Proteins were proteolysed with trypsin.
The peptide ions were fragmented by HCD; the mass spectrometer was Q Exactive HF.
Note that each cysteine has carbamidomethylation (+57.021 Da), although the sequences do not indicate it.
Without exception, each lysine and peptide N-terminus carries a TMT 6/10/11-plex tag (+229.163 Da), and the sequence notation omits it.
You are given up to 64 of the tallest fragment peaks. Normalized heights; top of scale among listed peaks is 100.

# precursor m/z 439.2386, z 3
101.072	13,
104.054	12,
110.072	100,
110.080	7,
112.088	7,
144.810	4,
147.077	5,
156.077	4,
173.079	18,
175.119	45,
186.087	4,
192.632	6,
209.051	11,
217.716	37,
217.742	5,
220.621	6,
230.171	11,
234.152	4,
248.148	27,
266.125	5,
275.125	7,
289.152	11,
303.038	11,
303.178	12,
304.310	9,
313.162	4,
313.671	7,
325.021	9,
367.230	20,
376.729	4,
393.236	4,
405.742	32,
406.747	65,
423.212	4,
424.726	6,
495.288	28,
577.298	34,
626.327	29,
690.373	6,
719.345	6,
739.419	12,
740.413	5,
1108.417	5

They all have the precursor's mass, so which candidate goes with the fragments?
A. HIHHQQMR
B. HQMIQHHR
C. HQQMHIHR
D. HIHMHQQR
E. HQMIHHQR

E

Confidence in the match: near certain
Identified fragments: 101.072 imm(Q), 104.054 imm(M), 110.072 imm(H), 112.088 imm(R-NH3), 175.119 y1, 220.621 y3(2+), 230.171 cleaved tag, 248.148 b2(2+), 266.125 int(HQ), 275.125 int(HH), 289.152 y4(2+), 303.178 y2, 313.671 b3(2+), 367.230 b1, 423.212 y3-NH3, 495.288 b2, 577.298 y4, 626.327 b3, 690.373 y5, 739.419 b4